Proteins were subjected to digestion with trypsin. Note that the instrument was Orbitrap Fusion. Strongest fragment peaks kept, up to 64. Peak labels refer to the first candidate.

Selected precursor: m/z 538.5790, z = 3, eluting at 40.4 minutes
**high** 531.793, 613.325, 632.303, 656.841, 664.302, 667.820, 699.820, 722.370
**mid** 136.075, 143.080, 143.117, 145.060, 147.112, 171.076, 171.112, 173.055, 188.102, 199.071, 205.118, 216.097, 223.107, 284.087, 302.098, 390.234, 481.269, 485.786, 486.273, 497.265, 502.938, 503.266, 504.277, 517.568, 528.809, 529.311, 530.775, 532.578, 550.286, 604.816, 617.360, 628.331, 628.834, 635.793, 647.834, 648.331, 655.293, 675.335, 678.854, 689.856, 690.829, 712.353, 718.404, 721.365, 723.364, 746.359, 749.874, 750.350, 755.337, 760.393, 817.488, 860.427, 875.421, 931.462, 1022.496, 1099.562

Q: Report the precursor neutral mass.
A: It is 1612.715 Da, since (m/z − 1.00728) × 3 gives that value.

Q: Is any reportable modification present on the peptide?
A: Yes. Modification list: oxidation on M6.

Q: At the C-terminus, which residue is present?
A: Arginine (R)

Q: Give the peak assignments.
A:
m/z 188.102: a2
m/z 199.071: b2-NH3
m/z 216.097: b2
m/z 503.266: y4
m/z 532.578: p-H2O^3+
m/z 632.303: y5
m/z 635.793: y10^2+
m/z 655.293: y11-H2O^2+
m/z 664.302: y11^2+
m/z 667.820: y12-CH4SO^2+
m/z 699.820: y12^2+
m/z 750.350: y13^2+
m/z 760.393: y6
m/z 875.421: y7
m/z 1022.496: y8

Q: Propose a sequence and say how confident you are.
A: NTAGTM[+15.9949]FDKEEQAR
Est. probability: 99%

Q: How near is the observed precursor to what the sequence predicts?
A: m/z (calc) = 538.5790; error = 0.0 ppm.